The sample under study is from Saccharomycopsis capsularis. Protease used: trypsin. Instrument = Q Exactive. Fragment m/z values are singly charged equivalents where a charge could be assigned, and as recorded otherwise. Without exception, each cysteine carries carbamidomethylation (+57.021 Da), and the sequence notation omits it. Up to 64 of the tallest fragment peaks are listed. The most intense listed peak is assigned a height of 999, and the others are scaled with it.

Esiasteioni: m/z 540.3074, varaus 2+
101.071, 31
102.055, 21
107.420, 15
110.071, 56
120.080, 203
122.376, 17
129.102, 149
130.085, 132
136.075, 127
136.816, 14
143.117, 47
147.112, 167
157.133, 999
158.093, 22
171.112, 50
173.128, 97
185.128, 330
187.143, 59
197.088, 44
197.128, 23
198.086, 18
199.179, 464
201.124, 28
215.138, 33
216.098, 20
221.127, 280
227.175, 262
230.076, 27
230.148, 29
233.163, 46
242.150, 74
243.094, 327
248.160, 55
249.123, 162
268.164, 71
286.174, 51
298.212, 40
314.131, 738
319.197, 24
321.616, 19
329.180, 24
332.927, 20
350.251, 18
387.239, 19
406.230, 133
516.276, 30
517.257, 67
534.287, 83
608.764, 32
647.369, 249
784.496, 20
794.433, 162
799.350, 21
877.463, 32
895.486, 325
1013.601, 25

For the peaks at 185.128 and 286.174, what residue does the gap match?
The two peaks differ by 101.046; this matches threonine (T), residue mass 101.048.

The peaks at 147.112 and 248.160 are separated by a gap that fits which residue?
The gap equals 101.048 and corresponds to threonine (T), which has a residue mass of 101.048.

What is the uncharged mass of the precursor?
The expression (m/z − 1.00728) × 2 evaluates to 1078.600 Da.

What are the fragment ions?
ion	m/z
Imm-Q	101.071
Imm-F	120.080
y1-H2O	129.102
y1-NH3	130.085
y1	147.112
a2	157.133
b2	185.128
int(IT-CO)	187.143
int(IT-H2O)	197.128
int(QS-H2O)	198.086
int(IT)	215.138
int(QS)	216.098
int(TF-CO)	221.127
y2-H2O	230.148
int(LQ)	242.150
y2	248.160
int(TF)	249.123
b3-H2O	268.164
b3	286.174
y3	319.197
int(LQS)	329.180
y4	406.230
y5-H2O	516.276
y5-NH3	517.257
y5	534.287
y6	647.369
y7	794.433
y8	895.486

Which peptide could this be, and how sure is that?
AITFLQSATK (prob. 99%)

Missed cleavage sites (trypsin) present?
No.